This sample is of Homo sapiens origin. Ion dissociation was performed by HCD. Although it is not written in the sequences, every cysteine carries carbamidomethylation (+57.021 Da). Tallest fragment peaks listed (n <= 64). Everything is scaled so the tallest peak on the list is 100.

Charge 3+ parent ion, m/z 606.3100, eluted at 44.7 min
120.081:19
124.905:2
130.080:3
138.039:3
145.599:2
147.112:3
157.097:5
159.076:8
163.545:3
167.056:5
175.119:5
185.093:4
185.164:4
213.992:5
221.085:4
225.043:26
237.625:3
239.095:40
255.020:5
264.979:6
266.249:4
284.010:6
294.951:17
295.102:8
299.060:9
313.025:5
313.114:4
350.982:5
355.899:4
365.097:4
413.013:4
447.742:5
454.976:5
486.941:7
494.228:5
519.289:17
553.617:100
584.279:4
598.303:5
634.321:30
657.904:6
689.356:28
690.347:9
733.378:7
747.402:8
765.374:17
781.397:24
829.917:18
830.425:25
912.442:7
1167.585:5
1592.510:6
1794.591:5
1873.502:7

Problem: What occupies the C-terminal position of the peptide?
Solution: R, arginine.

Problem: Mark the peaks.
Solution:
- 553.617: y15³⁺
- 634.321: y5
- 689.356: y12²⁺
- 830.425: y15²⁺+i
- 781.397: y14²⁺
- 120.081: immonium F
- 829.917: y15²⁺
- 519.289: y4
- 747.402: y6
- 159.076: b2
- 447.742: y7²⁺
- 1167.585: y10
- 175.119: y1
- 584.279: y10²⁺

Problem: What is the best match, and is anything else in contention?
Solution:
1. ASPPSPLSGEFLDTKDR, 90%